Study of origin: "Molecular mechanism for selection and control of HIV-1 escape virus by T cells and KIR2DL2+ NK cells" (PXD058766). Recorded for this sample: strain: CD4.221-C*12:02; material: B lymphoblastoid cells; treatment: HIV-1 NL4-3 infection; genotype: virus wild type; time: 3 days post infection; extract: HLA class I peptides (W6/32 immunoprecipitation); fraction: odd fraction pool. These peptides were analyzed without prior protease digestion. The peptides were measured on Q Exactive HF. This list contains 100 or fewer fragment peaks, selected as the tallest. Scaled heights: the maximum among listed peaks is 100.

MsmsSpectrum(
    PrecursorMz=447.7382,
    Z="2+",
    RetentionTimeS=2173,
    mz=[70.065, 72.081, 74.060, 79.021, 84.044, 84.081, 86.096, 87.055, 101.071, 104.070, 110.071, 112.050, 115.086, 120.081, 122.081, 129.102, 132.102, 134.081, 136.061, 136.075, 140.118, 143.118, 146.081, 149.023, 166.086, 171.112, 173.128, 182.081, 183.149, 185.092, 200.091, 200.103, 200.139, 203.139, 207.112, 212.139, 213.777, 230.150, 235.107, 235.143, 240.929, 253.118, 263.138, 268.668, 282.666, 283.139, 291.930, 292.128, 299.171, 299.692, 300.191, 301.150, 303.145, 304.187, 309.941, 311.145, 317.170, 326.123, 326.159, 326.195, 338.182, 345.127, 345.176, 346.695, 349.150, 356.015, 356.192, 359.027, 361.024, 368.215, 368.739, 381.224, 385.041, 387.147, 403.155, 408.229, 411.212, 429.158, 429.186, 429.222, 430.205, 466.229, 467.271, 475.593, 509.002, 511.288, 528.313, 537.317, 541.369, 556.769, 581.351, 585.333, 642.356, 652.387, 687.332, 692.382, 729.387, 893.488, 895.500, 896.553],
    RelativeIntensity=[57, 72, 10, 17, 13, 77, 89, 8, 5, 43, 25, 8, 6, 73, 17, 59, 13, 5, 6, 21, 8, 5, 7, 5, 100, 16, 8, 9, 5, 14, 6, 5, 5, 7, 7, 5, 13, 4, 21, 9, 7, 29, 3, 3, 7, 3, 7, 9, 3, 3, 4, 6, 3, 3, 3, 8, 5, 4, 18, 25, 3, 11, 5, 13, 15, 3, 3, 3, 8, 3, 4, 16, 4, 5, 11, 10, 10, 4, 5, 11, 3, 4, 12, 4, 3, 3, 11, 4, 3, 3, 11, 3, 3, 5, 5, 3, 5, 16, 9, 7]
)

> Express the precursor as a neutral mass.
Take the m/z, subtract 1.00728, multiply what remains by 2, and you get 893.462 Da.

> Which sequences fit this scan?
  KTAQVGGSF, very high, 99%

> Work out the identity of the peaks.
72.081 immonium V
74.060 immonium T
84.044 immonium Q-NH3
84.081 immonium K-NH3
101.071 immonium Q
120.081 immonium F
166.086 y_1
212.139 b_2-H2O
230.150 b_2
235.107 y_2-H2O
253.118 y_2
283.139 int(TAQ-H2O)
292.128 y_3-H2O
299.171 int(AQV)
301.150 int(TAQ)
349.150 y_4-H2O
356.192 b_8-H2O++
466.229 y_5
511.288 b_5-NH3
528.313 b_5
585.333 b_6
642.356 b_7
729.387 b_8

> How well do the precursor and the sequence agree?
Calc. m/z 447.7376, error +1.3 ppm.